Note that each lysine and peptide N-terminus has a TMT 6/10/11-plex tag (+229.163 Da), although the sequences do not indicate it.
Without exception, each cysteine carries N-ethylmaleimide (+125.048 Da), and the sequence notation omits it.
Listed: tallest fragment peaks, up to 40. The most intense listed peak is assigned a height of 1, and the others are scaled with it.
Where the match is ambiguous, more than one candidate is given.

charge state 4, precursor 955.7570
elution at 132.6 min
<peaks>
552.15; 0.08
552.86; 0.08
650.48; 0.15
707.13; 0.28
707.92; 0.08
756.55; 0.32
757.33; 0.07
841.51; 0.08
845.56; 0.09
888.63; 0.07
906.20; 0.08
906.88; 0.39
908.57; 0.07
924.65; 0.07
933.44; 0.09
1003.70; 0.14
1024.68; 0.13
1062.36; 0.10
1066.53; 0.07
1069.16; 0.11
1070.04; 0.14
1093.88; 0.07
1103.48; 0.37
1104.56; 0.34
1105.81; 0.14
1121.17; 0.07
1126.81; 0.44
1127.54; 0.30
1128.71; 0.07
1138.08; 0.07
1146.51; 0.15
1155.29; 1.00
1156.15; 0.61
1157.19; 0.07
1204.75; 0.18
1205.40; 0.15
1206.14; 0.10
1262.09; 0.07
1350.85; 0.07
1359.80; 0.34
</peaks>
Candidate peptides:
1. QLSPTEAFPVLVGDMDNSGSLNAQVIHQLSPGLR [0.90]
PTMs: only the fixed ones
Calculated monoisotopic mass: 3818.9828 Da
Error: +4.2 ppm
Matched intensity: 51%
Cleavages seen: 10 of 33
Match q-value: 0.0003
Source protein: Mitochondrial import receptor subunit TOM40 homolog (Tomm40, Q9QYA2)
Position in protein: 140-173
Protein's organism: Mus musculus
Order not fixed by the main ion series: Q1-T5, E6-F8, P9-V10, D16-S18, G19-S20, L21-R34
Annotation:
* 650.48 = b10 2+
* 707.13 = b11 2+ or y20-H2O 3+
* 756.55 = b5
* 845.56 = y16 2+
* 906.88 = y26 3+
* 1003.70 = y19 2+
* 1069.16 = y20 2+
* 1103.48 = b8
* 1126.81 = y21 2+
* 1138.08 = b20 2+
* 1146.51 = y22-NH3 2+ or y22-H2O 2+
* 1155.29 = y22 2+
* 1204.75 = y23 2+

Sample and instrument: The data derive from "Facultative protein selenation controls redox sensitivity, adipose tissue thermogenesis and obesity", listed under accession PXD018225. Sample: Mus musculus. The enzyme used for digestion was trypsin. Measured on LTQ Orbitrap Velos (CID). Fragment m/z values are accurate only to about 0.5.